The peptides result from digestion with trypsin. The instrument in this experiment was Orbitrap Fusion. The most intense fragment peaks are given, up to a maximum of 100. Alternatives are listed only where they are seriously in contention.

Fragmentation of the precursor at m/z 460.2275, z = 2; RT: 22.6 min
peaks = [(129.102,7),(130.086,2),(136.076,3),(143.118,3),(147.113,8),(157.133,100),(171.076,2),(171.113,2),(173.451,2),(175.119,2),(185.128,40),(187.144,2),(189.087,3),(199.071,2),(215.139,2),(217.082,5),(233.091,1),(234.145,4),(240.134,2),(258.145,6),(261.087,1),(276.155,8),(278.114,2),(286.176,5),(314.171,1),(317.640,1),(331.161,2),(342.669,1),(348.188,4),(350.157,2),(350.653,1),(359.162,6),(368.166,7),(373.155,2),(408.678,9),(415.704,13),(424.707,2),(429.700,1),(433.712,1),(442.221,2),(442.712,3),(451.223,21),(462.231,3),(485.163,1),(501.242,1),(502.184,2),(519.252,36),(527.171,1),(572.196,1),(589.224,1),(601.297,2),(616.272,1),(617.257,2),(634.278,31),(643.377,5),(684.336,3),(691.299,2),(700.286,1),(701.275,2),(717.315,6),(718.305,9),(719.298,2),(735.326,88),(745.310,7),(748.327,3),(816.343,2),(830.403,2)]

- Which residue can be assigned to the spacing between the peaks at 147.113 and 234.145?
  For a gap of 87.032, the match is serine (S), with residue mass 87.032.

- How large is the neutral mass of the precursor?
  Subtract 1.00728 from the m/z and multiply the result by 2: 918.440 Da.

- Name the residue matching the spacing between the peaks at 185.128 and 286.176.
  That is a gap of 101.048, so it matches threonine (T) (residue mass 101.048).

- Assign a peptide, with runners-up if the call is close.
  ALTN[Deamidated]GNNSK (confidence 99%)

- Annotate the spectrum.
  147.113: y1
234.145: y2
348.188: y3
462.231: y4
519.252: y5
634.278: y6
317.640: y6 2+
735.326: y7
368.166: y7 2+
424.707: y8 2+
185.128: b2
286.176: b3
129.102: y1-H2O
130.086: y1-NH3
331.161: y3-NH3
501.242: y5-H2O
616.272: y6-H2O
617.257: y6-NH3
717.315: y7-H2O
718.305: y7-NH3
359.162: y7-H2O 2+
830.403: y8-H2O
415.704: y8-H2O 2+
157.133: a2
451.223: precursor-H2O 2+
187.144: internal LT-CO
189.087: internal TN[Deamidated]-CO
199.071: internal TN[Deamidated]-H2O
215.139: internal LT
217.082: internal TN[Deamidated]

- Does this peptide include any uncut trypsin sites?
  Missed sites: 0.